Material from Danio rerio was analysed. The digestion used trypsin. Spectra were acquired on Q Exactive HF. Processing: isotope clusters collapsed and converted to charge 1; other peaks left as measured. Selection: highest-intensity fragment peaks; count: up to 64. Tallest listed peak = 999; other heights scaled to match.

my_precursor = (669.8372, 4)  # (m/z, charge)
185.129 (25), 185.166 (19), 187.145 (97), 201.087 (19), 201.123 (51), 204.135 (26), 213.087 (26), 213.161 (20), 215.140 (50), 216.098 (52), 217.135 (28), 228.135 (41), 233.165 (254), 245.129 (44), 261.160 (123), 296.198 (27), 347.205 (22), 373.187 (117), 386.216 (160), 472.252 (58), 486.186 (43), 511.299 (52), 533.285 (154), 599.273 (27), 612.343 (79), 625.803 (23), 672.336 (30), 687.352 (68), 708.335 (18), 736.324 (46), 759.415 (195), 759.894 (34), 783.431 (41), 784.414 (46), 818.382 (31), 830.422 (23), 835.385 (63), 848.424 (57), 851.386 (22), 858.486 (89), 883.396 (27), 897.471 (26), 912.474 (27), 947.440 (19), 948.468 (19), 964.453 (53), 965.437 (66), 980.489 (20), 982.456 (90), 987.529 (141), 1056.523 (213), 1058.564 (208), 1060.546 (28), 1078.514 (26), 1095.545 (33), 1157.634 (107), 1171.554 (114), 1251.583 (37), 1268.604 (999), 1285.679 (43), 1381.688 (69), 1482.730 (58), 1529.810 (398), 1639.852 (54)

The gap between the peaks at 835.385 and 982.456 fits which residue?
The two peaks differ by 147.071; this matches phenylalanine (F), residue mass 147.068.

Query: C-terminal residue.
Arginine (R).

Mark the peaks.
int(LV-CO) 185.166, a2 187.145, int(VT) 201.123, int(PD) 213.087, int(LV) 213.161, b2 215.140, int(TN) 216.098, int(FP-CO) 217.135, int(FL-CO) 233.165, int(FP) 245.129, int(FL) 261.160, y3 386.216, int(PDGSE) 486.186, y4 533.285, int(PDGSEI) 599.273, y11-H2O 2+ 625.803, y6 783.431, b7 835.385, y7 912.474, b8-H2O 964.453, b8-NH3 965.437, b8 982.456, y9 1056.523, b9-NH3 1078.514, b9 1095.545, y10 1171.554, y11-NH3 1251.583, y11 1268.604, y12 1381.688, y13 1482.730

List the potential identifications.
ITFTNEEFLVTLPDGSEIHFPNR (confidence 99%)

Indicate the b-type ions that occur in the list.
b2, b7, b8 and b9.